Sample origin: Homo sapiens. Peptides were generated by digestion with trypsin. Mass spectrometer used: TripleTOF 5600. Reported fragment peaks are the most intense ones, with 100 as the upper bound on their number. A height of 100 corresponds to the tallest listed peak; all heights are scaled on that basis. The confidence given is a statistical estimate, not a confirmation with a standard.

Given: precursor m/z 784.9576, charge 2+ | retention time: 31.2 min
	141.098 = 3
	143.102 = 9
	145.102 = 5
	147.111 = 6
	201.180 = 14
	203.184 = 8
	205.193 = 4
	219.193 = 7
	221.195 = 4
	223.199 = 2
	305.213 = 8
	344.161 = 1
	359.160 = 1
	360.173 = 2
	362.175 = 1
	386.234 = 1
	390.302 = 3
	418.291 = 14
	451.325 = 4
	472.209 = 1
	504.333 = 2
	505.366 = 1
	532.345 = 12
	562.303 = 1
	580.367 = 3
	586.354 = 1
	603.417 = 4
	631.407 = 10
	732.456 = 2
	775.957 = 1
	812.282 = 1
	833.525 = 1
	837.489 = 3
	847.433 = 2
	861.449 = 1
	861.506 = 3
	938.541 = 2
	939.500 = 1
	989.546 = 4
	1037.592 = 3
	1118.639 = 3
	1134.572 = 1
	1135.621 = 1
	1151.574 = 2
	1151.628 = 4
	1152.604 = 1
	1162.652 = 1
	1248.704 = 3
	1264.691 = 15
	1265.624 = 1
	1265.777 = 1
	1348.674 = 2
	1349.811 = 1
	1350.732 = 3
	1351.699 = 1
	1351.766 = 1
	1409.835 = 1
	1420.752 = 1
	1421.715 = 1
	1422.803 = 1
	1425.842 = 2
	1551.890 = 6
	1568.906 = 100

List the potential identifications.
1) (itraq8)-LNVTEQEK(itraq8) [0.99]

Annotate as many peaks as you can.
451.325 y1 | 580.367 y2 | 1037.592 y6 | 1151.628 y7 | 418.291 b1 | 532.345 b2 | 631.407 b3 | 732.456 b4 | 861.506 b5 | 989.546 b6 | 1134.572 y7-NH3 | 390.302 a1 | 603.417 a3 | 775.957 prec-H2O++ | 359.160 int(TEQ) | 305.213 intact tag

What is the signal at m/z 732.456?
m/z 732.456 = b4; the first 4 residues (LNVT), charge 1+.

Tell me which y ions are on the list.
y1, y2, y6 and y7.

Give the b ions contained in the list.
b1, b2, b3, b4, b5 and b6.

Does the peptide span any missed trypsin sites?
None present.